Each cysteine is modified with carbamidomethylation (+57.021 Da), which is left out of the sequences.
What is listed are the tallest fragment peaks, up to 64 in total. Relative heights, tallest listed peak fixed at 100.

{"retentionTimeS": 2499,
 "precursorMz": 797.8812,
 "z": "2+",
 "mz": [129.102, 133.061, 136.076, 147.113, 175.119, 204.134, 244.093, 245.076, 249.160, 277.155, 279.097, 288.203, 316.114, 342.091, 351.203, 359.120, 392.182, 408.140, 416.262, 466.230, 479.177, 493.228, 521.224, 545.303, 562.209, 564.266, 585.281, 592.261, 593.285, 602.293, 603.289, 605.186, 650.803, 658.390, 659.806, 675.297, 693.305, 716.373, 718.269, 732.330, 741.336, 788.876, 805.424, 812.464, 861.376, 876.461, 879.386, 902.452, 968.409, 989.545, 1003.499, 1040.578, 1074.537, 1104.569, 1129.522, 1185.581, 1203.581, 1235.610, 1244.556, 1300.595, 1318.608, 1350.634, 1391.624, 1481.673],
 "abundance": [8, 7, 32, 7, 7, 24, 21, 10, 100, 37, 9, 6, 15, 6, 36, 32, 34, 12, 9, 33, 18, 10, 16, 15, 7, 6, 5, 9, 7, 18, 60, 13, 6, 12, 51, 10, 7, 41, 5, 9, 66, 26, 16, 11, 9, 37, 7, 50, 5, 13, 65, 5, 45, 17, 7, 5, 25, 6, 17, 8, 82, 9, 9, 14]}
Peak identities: y1-H2O (129.102); imm(Y) (136.076); y1 (147.113); y2 (204.134); internal-DE (245.076); a2 (249.160); b2 (277.155); internal-YD (279.097); internal-DEA (316.114); y3 (351.203); b3 (392.182); internal-YDE (408.140); y4 (466.230); internal-YDEA (479.177); a4 (493.228); b4 (521.224); a5 (564.266); y5-H2O (585.281); b5 (592.261); y10-H2O++ (593.285); y10++ (602.293); y5 (603.289); y11-H2O++ (650.803); y11++ (659.806); b6-H2O (675.297); b6 (693.305); y6 (716.373); y12-H2O++ (732.330); y12++ (741.336); prec-H2O++ (788.876); b7-H2O (861.376); b7 (879.386); y7 (902.452); y8 (1003.499); y9 (1074.537); b9 (1129.522); y10 (1203.581); b10 (1244.556); y11-H2O (1300.595); y11 (1318.608); b11 (1391.624); y12 (1481.673)
Proposed sequence: IYDEATWLHDFGK
Match probability: 99%
PTMs: none | Monoisotopic mass: 1593.7464 Da | Precursor error: +0.9 ppm | Backbone bonds with an ion: 12 of 12 | Observed mass: 1593.748 Da | Order not shown by the fragments: none

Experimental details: The sample: run type: standard. Which fragmentation method? HCD. Sample: chemically synthesised peptides.